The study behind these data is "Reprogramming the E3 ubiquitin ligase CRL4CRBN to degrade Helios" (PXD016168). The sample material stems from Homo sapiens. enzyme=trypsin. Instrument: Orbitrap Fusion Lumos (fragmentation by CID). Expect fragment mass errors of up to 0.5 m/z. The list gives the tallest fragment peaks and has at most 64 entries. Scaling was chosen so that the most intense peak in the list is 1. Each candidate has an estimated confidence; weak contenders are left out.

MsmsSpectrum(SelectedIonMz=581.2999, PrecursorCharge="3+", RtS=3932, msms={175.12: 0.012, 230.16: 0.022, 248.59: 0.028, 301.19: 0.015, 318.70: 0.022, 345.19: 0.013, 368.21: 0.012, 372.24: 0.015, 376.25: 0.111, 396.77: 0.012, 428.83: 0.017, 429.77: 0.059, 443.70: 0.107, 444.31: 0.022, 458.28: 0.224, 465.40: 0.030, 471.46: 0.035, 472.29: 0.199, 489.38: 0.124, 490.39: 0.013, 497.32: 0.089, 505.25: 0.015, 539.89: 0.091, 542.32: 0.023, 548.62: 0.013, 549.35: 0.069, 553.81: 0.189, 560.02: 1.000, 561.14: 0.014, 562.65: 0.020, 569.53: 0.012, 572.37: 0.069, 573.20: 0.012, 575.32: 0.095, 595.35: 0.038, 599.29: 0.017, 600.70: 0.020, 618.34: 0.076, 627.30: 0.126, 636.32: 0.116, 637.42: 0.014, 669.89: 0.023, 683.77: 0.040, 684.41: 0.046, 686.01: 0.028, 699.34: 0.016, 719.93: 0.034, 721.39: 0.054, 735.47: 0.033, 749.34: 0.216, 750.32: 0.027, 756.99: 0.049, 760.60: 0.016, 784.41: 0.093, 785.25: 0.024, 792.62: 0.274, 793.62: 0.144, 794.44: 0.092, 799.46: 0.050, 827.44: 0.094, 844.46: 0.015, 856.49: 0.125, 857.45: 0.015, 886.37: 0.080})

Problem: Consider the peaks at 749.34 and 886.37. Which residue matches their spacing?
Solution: For a gap of 137.03, the match is histidine (H), with residue mass 137.06.

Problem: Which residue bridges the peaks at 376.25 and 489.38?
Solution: The gap comes to 113.13. The residue that fits is leucine or isoleucine (L/I), residue mass 113.08.

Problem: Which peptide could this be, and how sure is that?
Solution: [+229.1629]-DC[+57.0215]IMHGYM[+15.9949]LK[+229.1629] (99%)

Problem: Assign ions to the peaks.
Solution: 318.70 = y3(2+), 376.25 = y1, 443.70 = b5(2+), 472.29 = b6(2+) or y2-17, 489.38 = y2, 490.39 = y2 isotope, 497.32 = y6(2+), 553.81 = b7(2+), 575.32 = precursor-18(3+), 627.30 = b8(2+), 636.32 = y3, 637.42 = y3 isotope, 683.77 = b9(2+), 721.39 = a4, 749.34 = b4, 750.32 = b4 isotope, 799.46 = y4, 856.49 = y5, 857.45 = y5 isotope, 886.37 = b5

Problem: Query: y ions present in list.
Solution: y1, y2, y3, y4, y5 and y6.

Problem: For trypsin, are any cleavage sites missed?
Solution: Count: 0.

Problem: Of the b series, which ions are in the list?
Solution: b4, b5, b7, b8 and b9.

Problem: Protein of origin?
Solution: G protein-coupled receptor kinase 3 (GRK3, P35626), residues 558 to 567.